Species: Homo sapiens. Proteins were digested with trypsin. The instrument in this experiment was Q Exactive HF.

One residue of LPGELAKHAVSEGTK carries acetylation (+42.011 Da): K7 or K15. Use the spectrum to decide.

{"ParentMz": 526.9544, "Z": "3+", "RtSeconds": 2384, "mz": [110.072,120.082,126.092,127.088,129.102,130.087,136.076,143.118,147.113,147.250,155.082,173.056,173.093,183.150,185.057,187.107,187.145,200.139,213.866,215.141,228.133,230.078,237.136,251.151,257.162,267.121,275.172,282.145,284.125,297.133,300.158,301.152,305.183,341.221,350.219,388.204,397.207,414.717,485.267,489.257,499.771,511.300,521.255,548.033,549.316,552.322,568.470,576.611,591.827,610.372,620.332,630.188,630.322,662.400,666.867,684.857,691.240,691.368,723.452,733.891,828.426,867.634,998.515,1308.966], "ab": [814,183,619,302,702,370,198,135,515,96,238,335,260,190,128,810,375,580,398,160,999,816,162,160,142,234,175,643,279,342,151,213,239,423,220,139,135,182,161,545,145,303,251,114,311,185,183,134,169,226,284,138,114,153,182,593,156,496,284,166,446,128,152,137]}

The evidence from y1+ at 147.113, y7+ at 691.368 and y8+ at 828.426 fits K7 and not K15. Site assignment: K7 (LPGELAK[+42.0106]HAVSEGTK).

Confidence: almost certain
Peaks accounted for: 110.07 (H immonium), 126.09 (K(ac)-NH3 immonium), 129.10 (y1-H2O+), 130.09 (y1-NH3+), 143.12 (K(ac) immonium), 147.11 (y1+), 183.15 (a2+), 282.15 (int(GEL-H2O)), 284.13 (int(PGE)), 300.16 (int(GEL)), 305.18 (y3+), 397.21 (b4+), 414.72 (y8++), 499.77 (y9++), 521.26 (y5+), 591.83 (y11++), 620.33 (y6+), 684.86 (y13++), 691.37 (y7+), 828.43 (y8+), 998.52 (y9+)